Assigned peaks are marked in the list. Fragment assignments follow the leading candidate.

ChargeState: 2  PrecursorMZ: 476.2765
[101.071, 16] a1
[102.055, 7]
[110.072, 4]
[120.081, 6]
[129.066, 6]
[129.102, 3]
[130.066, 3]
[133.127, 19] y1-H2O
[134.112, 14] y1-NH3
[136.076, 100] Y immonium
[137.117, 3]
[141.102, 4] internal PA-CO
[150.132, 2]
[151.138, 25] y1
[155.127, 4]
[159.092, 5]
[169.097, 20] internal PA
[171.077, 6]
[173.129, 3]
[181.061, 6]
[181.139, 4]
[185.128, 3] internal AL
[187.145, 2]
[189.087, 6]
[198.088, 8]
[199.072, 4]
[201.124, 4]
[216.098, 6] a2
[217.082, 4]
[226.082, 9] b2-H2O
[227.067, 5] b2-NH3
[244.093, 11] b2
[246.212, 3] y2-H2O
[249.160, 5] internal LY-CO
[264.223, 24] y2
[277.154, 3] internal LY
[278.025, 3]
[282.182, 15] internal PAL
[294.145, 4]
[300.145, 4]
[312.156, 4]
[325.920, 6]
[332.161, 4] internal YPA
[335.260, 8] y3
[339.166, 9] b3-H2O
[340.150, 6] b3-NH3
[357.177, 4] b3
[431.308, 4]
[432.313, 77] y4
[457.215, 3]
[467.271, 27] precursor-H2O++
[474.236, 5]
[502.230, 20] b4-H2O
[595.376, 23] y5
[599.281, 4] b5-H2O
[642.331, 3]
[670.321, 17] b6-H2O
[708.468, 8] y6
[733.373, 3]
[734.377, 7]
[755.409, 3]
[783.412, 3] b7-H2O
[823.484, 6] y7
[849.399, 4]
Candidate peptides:
* QDLYPALK(+4) [0.99]
Elemental formula: C44H66[2H]4N10O13
Calculated monoisotopic mass: 950.5375 Da
Precursor error: +1.0 ppm
Intensity explained: 77%
Cleavages seen: 7 of 7
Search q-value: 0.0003
Source protein: Sterol-4-alpha-carboxylate 3-dehydrogenase, decarboxylating (NSDHL, Q15738)
Position in protein: 89-96
Measured neutral mass: 950.538 Da

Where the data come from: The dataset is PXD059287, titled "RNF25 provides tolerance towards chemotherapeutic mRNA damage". Biological source: Homo sapiens. Sample conditions: strain: HAP1; material: cells; dose: 5 µM; time: 4 hours; extract: diGly (ubiquitin remnant) peptide enrichment. enzyme=trypsin. MS instrument: Q Exactive Plus | fragmentation: HCD.